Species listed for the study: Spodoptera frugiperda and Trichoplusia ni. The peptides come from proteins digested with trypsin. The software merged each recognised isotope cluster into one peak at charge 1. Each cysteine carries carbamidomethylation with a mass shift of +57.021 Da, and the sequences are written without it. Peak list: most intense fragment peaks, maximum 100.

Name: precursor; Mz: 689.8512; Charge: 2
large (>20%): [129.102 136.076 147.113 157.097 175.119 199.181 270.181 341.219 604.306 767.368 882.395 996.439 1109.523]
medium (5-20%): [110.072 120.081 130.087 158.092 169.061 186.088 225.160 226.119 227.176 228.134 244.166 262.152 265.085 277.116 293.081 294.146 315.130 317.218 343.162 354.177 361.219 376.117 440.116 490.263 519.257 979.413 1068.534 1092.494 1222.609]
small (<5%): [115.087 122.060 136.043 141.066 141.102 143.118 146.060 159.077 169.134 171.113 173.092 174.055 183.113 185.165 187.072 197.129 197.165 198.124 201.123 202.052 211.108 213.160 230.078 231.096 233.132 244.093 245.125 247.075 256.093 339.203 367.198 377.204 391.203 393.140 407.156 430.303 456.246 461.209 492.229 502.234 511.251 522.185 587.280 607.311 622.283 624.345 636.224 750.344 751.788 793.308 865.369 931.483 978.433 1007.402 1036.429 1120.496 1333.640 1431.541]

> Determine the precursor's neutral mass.
1377.688 Da [(m/z − 1.00728) × 2].

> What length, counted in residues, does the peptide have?
Peptide length = 12 residues.

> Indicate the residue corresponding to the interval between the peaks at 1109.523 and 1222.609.
That is a gap of 113.086, so it matches leucine or isoleucine (L/I) (residue mass 113.084).

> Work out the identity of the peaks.
129.10 is a2; 136.08 is Imm-Y; 157.10 is b2; 158.09 is y1-NH3; 175.12 is y1; 185.17 is internal VL-CO; 199.18 is internal LL-CO; 213.16 is internal VL; 227.18 is internal LL; 228.13 is internal LN; 230.08 is internal ND; 244.09 is internal NE; 245.13 is y2-NH3; 262.15 is y2; 270.18 is b3; 341.22 is internal LLN; 343.16 is internal LND; 361.22 is y3; 393.14 is internal NDY; 407.16 is internal YNE; 456.25 is internal LLND; 490.26 is y4; 522.19 is internal DYNE; 587.28 is y5-NH3; 604.31 is y5; 750.34 is y6-NH3; 767.37 is y6; 865.37 is y7-NH3; 882.40 is y7; 978.43 is y8-H2O; 979.41 is y8-NH3; 996.44 is y8; 1092.49 is y9-NH3; 1109.52 is y9; 1222.61 is y10

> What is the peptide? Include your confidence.
GVLLNDYNEVSR 0.99